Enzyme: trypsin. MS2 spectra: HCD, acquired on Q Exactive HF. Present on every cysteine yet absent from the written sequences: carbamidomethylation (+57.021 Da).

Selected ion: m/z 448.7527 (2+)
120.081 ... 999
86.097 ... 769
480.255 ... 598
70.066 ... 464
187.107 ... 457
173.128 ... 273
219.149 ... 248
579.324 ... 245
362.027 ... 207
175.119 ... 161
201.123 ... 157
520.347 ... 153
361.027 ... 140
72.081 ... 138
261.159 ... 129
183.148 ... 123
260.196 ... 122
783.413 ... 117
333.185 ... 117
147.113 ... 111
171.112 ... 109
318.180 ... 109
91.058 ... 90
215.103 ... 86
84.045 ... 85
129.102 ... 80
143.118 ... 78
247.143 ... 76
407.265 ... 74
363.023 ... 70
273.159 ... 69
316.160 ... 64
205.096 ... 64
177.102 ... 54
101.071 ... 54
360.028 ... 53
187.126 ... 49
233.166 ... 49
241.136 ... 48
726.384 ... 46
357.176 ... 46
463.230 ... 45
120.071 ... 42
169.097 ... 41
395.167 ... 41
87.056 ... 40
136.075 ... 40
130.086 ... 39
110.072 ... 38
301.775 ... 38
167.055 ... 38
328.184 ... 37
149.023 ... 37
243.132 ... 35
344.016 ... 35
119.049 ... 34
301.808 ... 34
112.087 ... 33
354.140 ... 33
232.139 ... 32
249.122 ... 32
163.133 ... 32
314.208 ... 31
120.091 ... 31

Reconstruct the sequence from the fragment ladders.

The precursor sits at m/z 448.7527 with charge 2+, so the neutral mass is 895.491 Da.

y ions, from the C-terminus, starting at water plus a proton (19.018):
y1 175.119: +156.101 = R
y2 232.139: +57.020 = G
y3 333.185: +101.046 = T
y4 480.255: +147.070 = F
y5 579.324: +99.069 = V
y6 726.384: +147.060 = F
y7 783.413: +57.029 = G
From the last y ion up to MH+: 113.09 = L/I

Stepping through the b ions from the N-terminus, beginning from a proton (1.007):
b2 171.112: +170.105 = perhaps A + V, or G + L/I (order unknown)
b3 318.180: +147.068 = F

Answer: the peptide is LGFVFTGR, with calculated mass 895.492 Da. The steps do not tell L from I, so the letters chosen there are not shown by the ladders.

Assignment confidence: 99%
Ion assignments: 72.081 is imm(V), 86.097 is imm(L/I), 112.087 is imm(R-NH3), 120.081 is imm(F), 143.118 is a2, 171.112 is b2, 175.119 is y1, 177.102 is internal GF-CO, 205.096 is internal GF, 219.149 is internal FV-CO, 232.139 is y2, 247.143 is internal FV, 249.122 is internal FT, 316.160 is y3-NH3, 318.180 is b3, 333.185 is y3, 463.230 is y4-NH3, 480.255 is y4, 579.324 is y5, 726.384 is y6, 783.413 is y7